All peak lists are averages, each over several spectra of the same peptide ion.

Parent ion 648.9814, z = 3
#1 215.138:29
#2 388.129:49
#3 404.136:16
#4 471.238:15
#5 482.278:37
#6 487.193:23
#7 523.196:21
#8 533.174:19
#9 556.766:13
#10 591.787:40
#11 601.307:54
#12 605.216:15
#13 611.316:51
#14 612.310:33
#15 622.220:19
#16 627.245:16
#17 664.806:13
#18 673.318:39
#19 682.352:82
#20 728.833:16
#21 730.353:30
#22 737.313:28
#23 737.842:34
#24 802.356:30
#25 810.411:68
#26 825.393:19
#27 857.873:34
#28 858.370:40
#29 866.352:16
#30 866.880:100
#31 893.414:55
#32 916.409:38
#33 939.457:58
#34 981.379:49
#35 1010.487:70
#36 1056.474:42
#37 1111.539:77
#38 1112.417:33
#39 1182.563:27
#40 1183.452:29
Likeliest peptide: IVEEEYATAEQAEAHVR, probability 0.99
Chemical formula: C83H129N23O31; Share of listed intensity explained: 66%; Bond coverage: 13 of 16
Peak assignments: 388.129: int EEE | 471.238: b4+ | 482.278: y4+ | 487.193: int VEEE | 591.787: y11++ | 611.316: y5+ | 612.310: y5+ M+1 | 664.806: y12-NH3++ | 673.318: y12++ | 682.352: y6+ | 728.833: y13-H2O++ | 737.842: y13++ | 802.356: y14++ | 810.411: y7+ | 857.873: y15-H2O++ | 858.370: y15-NH3++ | 866.880: y15++ | 916.409: y16++ | 939.457: y8+ | 1010.487: y9+ | 1111.539: y10+ | 1182.563: y11+

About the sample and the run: Sample source (organism): Zea mays. Fragmentation was done with CID.